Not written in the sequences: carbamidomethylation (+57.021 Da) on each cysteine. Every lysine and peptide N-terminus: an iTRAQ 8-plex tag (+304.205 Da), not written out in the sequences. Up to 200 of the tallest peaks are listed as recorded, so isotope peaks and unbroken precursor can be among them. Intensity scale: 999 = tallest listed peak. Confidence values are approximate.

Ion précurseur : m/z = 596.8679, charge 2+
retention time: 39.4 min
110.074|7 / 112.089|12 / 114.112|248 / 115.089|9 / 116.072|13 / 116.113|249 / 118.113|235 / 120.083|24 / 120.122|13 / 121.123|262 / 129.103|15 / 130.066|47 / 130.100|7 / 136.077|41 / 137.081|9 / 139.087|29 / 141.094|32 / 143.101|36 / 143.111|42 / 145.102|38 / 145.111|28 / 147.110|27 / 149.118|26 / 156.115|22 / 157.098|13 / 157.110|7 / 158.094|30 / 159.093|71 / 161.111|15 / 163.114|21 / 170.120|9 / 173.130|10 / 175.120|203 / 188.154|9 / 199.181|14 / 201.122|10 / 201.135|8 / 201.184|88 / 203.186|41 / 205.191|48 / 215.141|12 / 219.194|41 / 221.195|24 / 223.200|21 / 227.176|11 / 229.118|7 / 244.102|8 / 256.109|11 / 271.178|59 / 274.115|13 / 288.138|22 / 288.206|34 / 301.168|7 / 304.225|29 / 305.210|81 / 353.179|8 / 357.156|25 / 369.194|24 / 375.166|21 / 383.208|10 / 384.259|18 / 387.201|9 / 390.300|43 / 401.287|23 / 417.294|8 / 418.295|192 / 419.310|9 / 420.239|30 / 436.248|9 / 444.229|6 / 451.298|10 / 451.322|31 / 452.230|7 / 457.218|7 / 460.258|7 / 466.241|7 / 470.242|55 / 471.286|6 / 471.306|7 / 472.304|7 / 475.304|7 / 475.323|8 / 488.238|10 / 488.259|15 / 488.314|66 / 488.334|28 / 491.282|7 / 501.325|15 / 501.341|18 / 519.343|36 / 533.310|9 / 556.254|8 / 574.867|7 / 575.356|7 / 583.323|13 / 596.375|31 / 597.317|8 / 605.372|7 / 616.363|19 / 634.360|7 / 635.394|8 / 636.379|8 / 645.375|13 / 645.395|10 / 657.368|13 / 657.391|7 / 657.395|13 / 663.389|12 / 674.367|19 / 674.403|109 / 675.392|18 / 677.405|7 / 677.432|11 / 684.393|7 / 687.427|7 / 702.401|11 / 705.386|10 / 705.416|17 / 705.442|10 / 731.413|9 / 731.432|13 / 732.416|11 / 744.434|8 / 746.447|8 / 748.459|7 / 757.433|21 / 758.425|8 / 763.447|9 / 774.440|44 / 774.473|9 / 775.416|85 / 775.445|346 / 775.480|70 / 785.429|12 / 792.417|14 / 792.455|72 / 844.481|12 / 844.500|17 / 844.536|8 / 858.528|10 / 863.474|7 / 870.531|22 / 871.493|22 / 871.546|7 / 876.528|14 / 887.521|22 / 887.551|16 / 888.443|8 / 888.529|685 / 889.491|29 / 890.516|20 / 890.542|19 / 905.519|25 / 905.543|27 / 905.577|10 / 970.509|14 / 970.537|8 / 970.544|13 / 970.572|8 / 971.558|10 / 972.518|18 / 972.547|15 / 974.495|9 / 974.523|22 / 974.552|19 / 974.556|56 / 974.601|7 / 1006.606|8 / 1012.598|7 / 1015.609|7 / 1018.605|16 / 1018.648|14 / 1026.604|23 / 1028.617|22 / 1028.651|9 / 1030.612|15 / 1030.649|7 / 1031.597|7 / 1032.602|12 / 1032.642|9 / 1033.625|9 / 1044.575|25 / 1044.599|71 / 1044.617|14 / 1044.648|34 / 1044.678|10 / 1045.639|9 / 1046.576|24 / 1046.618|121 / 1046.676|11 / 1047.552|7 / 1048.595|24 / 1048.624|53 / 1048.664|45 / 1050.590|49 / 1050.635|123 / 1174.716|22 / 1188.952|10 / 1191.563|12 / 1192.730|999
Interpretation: ITWSIIR
P(correct): 99%
Competing matches: none in contention
Mods: only the fixed ones
Chemical formula: C49[13C]7H93N14[15N]O13
Mass error: -5.9 ppm
Source protein: V-type proton ATPase catalytic subunit A (ATP6V1A, A0ABI7XGE4)
Residues whose order the peaks leave open: none
Assigned peaks: 1192.730 (precursor), 775.445 (y6), 121.123 (reporter), 116.113 (reporter), 114.112 (reporter), 118.113 (reporter), 175.120 (y1), 418.295 (b1), 674.403 (y5), 305.210 (cleaved tag), 792.455 (b4), 159.093 (imm W), 488.314 (y4), 271.178 (y2-NH3), 774.440 (b4-H2O), 390.300 (a1), 519.343 (b2), 288.206 (y2), 158.094 (y1-NH3), 905.543 (b5), 357.156 (int TWS-H2O), 369.194 (int WSI-H2O), 401.287 (y3), 887.521 (b5-H2O), 375.166 (int TWS), 757.433 (y6-H2O), 384.259 (y3-NH3), 501.341 (b2-H2O), 705.416 (b3), 1018.605 (b6), 120.122 (reporter), 657.368 (y5-NH3), 677.432 (a3), 387.201 (int WSI), 758.425 (y6-NH3), 471.286 (y4-NH3)

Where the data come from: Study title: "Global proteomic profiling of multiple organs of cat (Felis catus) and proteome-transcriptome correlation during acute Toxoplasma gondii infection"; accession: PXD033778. Species of origin: Felis catus. The sample: time: 7 days post-infection. The proteins underwent trypsin digestion. Acquisition instrument: TripleTOF 5600.